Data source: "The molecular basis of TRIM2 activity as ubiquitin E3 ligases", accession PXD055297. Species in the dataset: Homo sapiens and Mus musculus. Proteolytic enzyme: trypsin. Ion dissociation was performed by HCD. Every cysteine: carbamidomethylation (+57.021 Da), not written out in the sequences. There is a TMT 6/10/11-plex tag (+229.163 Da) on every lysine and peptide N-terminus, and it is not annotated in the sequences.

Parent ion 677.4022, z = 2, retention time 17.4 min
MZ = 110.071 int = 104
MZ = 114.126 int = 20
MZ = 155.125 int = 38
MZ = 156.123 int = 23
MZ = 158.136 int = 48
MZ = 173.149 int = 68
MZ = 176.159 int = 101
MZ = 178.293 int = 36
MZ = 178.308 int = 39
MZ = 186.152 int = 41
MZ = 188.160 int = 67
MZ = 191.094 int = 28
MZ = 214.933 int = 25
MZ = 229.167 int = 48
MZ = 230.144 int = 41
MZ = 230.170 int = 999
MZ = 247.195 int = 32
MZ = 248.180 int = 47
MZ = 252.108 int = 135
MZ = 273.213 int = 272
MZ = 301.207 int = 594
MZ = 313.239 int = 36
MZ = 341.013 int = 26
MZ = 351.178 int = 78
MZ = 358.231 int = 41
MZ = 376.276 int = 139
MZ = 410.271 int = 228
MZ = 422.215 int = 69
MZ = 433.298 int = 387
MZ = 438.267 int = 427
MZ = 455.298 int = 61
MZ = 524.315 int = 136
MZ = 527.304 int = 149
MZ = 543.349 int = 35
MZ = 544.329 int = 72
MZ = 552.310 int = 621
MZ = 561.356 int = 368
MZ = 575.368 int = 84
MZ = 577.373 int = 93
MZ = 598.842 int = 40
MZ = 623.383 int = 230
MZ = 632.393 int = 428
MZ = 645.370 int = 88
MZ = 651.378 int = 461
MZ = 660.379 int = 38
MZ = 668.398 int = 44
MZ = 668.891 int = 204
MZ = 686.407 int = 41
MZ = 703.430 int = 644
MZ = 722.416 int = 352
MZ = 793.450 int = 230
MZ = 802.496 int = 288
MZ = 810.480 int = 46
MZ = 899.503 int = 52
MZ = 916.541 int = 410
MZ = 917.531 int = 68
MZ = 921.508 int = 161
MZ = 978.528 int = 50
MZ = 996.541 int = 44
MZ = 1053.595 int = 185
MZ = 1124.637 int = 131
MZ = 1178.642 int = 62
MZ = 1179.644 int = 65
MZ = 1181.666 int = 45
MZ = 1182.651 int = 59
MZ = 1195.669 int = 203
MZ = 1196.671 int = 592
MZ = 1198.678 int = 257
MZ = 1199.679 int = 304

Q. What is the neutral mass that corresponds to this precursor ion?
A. 1352.790 Da, from (m/z − 1.00728) × 2.

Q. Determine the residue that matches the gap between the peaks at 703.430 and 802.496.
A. Spacing 99.066 -> valine (V), residue mass 99.068.

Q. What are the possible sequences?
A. {"AHNVAAQGK": 0.99}

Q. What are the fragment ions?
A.
230.170  intact tag
703.430  y5
552.310  b3
301.207  b1
651.378  b4
632.393  y4
438.267  b2
916.541  y7
433.298  y2
561.356  y3
722.416  b5
802.496  y6
273.213  a1
623.383  a4
793.450  b6
410.271  a2
668.891  precursor-NH3 2+
1053.595  y8
921.508  b7
527.304  y8 2+
376.276  y1
524.315  a3
252.108  int. HN
110.071  immonium H
351.178  int. HNV
544.329  y3-NH3
422.215  int. HNVA
978.528  b8
668.398  precursor-H2O 2+
686.407  y5-NH3
543.349  y3-H2O

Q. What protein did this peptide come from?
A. Rab GDP dissociation inhibitor alpha (GDI1, P31150, Homo sapiens), residues 340 to 348; it is shared, with other genes numbering 3.

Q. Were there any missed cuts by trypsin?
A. No, none.

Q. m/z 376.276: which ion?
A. What appears at m/z 376.276 is y1, namely the last residue (K), charge 1+.

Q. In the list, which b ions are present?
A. b1, b2, b3, b4, b5, b6, b7 and b8.